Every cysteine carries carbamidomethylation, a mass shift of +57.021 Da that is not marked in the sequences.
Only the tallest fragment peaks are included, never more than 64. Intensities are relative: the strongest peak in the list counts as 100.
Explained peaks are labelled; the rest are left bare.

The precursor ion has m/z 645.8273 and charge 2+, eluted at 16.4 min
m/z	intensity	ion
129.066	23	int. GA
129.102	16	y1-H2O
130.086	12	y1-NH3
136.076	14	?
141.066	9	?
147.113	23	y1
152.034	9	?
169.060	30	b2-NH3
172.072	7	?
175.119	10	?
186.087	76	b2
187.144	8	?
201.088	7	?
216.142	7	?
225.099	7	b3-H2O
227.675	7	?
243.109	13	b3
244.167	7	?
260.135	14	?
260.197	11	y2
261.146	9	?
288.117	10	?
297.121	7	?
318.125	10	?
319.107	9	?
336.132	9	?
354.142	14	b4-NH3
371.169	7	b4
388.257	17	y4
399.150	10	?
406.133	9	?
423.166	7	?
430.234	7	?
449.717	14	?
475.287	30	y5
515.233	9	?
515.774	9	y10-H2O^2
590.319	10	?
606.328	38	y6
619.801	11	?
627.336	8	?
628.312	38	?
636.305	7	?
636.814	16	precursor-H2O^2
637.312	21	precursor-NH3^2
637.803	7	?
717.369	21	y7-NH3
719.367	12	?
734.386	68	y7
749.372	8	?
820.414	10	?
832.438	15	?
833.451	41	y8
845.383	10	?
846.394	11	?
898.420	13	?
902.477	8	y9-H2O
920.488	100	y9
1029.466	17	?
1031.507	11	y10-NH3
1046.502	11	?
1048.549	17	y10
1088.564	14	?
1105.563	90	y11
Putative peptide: GQGQSVQMSGAIK (confidence 99%)
Mods: none; Molecular formula: C52H91N17O19S; Monoisotopic mass: 1289.6398 Da; Precursor mass error: +0.2 ppm; Share of listed intensity explained: 64%; From protein: TBC1 domain family member 5 (TBC1D5, Q92609); Precursor neutral mass: 1289.640 Da

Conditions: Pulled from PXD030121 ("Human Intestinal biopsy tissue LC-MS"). The sample was obtained from Homo sapiens. Sample conditions: material: colon biopsy tissue; clinical group: severe ulcerative colitis; treatment: none (no infliximab history). Digestion: trypsin. The fragmentation method was HCD, and the measurements were made on Orbitrap Exploris 480.